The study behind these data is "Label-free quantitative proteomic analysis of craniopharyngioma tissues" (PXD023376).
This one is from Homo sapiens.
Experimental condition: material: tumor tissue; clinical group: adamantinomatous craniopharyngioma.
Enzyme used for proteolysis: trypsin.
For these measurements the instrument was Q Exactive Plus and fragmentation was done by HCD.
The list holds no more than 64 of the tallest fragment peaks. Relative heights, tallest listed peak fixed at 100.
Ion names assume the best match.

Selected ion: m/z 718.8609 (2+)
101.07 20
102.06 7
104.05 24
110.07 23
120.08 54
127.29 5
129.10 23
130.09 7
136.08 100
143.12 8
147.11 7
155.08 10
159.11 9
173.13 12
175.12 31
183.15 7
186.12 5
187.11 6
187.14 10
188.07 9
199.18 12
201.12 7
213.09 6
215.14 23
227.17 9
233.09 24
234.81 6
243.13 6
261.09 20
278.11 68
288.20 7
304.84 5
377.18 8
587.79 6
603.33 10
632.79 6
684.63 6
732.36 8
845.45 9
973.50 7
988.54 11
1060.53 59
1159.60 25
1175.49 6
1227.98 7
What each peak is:
Q immonium 101.07
E immonium 102.06
Y immonium 136.08
int VS-CO 159.11
y1 175.12
int VS 187.11
int LE-CO 215.14
int LE 243.13
b2-NH3 261.09
b2 278.11
y2 288.20
b3 377.18
y4 603.33
y5 732.36
y6 845.45
y7 973.50
y8 1060.53
y9 1159.60
First choice: YNVSQLEEWLR
Match confidence: high
Calculated monoisotopic mass: 1435.7096 Da | Explained intensity: 57% | Cleavages seen: 8 of 10 | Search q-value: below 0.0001 | Source protein: Unconventional myosin-Va (MYO5A, Q9Y4I1) | Position in protein: 1721-1731 | Order not fixed by the main ion series: Y1-N2, E8-W9